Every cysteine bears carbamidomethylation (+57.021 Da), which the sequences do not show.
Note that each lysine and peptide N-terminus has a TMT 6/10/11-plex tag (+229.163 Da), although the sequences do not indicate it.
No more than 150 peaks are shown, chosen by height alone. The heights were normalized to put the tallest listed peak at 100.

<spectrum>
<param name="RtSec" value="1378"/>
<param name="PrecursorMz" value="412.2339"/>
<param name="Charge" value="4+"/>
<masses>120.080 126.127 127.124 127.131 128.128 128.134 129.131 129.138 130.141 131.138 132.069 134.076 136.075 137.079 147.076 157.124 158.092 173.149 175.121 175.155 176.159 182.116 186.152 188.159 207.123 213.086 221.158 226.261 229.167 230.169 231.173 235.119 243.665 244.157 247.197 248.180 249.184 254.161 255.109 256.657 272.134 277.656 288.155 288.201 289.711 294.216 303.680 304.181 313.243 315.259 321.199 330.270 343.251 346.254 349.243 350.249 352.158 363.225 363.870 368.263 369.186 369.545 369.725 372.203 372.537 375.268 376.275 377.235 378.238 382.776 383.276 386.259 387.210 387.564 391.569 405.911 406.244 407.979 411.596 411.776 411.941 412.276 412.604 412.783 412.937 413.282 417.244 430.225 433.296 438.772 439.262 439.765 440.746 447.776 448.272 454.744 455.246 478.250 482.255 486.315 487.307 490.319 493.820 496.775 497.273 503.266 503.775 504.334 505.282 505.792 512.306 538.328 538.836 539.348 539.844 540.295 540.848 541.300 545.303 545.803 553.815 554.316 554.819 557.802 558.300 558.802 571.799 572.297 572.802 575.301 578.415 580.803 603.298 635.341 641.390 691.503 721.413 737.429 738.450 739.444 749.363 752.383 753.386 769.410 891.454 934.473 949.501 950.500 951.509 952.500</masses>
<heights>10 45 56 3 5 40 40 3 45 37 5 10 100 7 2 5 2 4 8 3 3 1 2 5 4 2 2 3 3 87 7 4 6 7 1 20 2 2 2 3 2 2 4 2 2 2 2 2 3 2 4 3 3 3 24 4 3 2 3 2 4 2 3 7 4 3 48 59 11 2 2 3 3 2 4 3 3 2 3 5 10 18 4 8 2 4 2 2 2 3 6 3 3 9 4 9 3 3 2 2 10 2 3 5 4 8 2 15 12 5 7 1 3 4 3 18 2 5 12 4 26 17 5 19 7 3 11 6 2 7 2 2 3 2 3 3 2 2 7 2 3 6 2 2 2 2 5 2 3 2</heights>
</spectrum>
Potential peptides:
1) FYPDRPHQK (0.99)
Modifications: only the fixed ones; Theoretical neutral mass: 1644.9142 Da; Intensity explained: 73%; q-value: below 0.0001; Species: Homo sapiens; Neutral mass: 1644.906 Da; Order not shown by the fragments: none
Fragment assignments: 120.080: F immonium; 126.127: reporter ion; 127.124: reporter ion; 127.131: reporter ion; 128.128: reporter ion; 128.134: reporter ion; 129.131: reporter ion; 129.138: reporter ion; 130.141: reporter ion; 131.138: reporter ion; 136.075: Y immonium; 137.079: Y immonium isotope; 207.123: internal-PH-CO; 213.086: internal-PD; 230.169: whole tag; 231.173: whole tag isotope; 235.119: internal-PH; 244.157: y2-NH3++; 254.161: internal-RP; 272.134: internal-DR; 321.199: y3++; 349.243: a1; 350.249: a1 isotope; 369.186: internal-PDR; 369.545: y7+++; 369.725: y4++; 376.275: y1; 377.235: b1; 378.238: b1 isotope; 407.979: parent-NH3++++; 439.262: y5-NH3++; 439.765: y5-NH3++ isotope; 447.776: y5++; 454.744: b5++; 455.246: b5++ isotope; 487.307: y2-NH3; 496.775: y6-NH3++; 497.273: y6-NH3++ isotope; 503.266: b6++; 504.334: y2; 505.282: y6++; 512.306: a2; 540.295: b2; 541.300: b2 isotope; 545.303: y7-NH3++; 545.803: y7-NH3++ isotope; 553.815: y7++; 554.316: y7++ isotope; 554.819: y7++ 2nd isotope; 571.799: b7++; 572.297: b7++ isotope; 572.802: b7++ 2nd isotope; 603.298: internal-PDRPH; 635.341: y8++; 641.390: y3; 721.413: y4-NH3; 738.450: y4; 752.383: b4; 753.386: b4 isotope; 891.454: b5-NH3

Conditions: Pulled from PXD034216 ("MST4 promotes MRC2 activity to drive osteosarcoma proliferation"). Source organism: Homo sapiens. Experimental condition: strain: SaOS-2; material: osteosarcoma cells; tmt mix: MST4 overexpression and empty vector control, three replicates each. The protein sample was treated with trypsin for digestion. Spectra were acquired by HCD fragmentation; the instrument was Orbitrap Fusion.